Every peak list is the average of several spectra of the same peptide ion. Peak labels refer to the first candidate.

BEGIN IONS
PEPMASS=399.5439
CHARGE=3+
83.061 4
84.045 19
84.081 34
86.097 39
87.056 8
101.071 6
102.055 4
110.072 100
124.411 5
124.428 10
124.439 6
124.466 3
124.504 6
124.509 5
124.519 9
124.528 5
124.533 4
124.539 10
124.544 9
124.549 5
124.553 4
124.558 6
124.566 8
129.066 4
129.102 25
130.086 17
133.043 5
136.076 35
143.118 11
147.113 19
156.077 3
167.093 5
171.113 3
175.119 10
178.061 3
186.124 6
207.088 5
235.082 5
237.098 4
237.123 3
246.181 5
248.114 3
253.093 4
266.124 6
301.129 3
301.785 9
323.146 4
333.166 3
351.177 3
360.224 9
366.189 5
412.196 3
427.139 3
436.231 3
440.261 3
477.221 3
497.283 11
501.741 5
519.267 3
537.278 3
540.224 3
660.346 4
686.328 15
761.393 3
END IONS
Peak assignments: 147.113 (y1); 246.181 (y2); 360.224 (y3); 497.283 (y4); 660.346 (y5); 761.393 (y6); 129.066 (b2); 266.124 (b3); 323.146 (b4); 436.231 (b5); 537.278 (b6); 129.102 (y1-H2O); 130.086 (y1-NH3); 248.114 (b3-H2O); 124.558 (b3-H2O 2+); 519.267 (b6-H2O); 101.071 (a2); 143.118 (int(GL-CO)); 171.113 (int(GL)); 301.129 (int(YH)); 351.177 (int(HNV)); 84.081 (K-NH3 immonium); 86.097 (L/I immonium); 87.056 (N immonium); 110.072 (H immonium); 136.076 (Y immonium)
Suggested sequence: AGHGLTYHNVK
Match probability: 0.99
Competing matches: none
Mods: none
Molecular formula: C53H81N17O15
Share of listed intensity explained: 63%
Bond coverage: 9 of 10
Protein: Pyridoxine 5'-phosphate synthase (pdxJ, P0A794)
Residues: 191-201
Order taken from the database: A1-G2

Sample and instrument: Sampled organism(s): Escherichia coli. Fragmentation: HCD.